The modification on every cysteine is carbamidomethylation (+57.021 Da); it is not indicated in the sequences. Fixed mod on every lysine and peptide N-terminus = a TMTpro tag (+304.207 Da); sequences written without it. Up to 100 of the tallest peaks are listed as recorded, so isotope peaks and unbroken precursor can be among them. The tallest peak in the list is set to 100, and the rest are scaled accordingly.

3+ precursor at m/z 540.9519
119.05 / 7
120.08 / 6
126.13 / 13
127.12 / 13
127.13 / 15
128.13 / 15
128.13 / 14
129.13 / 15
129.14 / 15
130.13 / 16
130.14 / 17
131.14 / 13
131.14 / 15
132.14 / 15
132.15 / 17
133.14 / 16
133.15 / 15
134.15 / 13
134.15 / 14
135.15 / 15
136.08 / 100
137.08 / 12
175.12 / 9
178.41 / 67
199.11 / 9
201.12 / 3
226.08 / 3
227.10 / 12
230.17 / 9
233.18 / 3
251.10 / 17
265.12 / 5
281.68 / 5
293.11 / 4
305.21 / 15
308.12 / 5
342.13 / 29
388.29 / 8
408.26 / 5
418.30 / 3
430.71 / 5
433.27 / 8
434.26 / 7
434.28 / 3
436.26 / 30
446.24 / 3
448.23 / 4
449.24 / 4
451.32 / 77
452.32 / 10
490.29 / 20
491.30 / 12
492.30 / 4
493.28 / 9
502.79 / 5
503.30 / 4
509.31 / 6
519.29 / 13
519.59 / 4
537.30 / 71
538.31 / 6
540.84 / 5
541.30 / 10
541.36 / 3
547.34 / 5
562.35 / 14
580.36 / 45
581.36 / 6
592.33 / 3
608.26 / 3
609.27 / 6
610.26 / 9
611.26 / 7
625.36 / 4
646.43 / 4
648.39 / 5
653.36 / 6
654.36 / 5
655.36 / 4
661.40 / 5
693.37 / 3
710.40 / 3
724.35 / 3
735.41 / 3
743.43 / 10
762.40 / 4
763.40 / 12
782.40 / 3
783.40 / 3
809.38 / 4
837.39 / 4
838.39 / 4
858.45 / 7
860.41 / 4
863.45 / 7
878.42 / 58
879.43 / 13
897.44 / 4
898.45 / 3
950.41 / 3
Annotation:
y1: 451.32
y2: 580.36
y3: 743.43
y4: 858.45
b1: 436.26
b2: 537.30
b4: 763.40
b5: 878.42
y2-18: 562.35
y2-18(2+): 281.68
b2-18: 519.29
b5-18: 860.41
a1: 408.26
a2: 509.31
a4: 735.41
int(TP): 199.11
int(PE): 227.10
int(YE-28): 265.12
int(YE): 293.11
int(PED): 342.13
imm(Y): 136.08
tag ion: 305.21
tag reporter: 126.13
tag reporter: 127.12
tag reporter: 127.13
tag reporter: 128.13
tag reporter: 128.13
tag reporter: 129.13
tag reporter: 129.14
tag reporter: 130.13
tag reporter: 130.14
tag reporter: 131.14
tag reporter: 131.14
tag reporter: 132.14
tag reporter: 132.15
tag reporter: 133.14
tag reporter: 133.15
tag reporter: 134.15
tag reporter: 134.15
tag reporter: 135.15
imm(Y) iso1: 137.08
y1 iso1: 452.32
b2 iso1: 538.31
y2 iso1: 581.36
b5 iso1: 879.43
Putative IDs:
* MTPEDYEK - very high, 99%
Elemental formula: C59[13C]14H115N11[15N]4O23S | Calculated mass: 1619.8362 Da | Mass error: -1.4 ppm | Bonds covered: 6 of 7 | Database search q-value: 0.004 | From protein: NmrA-like family domain-containing protein 1 (NMRAL1, Q9HBL8) | Residues: 241-248 | Order not fixed by the main ion series: P3-E4

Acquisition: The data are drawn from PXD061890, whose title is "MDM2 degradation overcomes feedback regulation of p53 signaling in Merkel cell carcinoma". The sample under study is from Homo sapiens. Digested with trypsin. Run on Orbitrap Fusion Lumos, fragmented with HCD.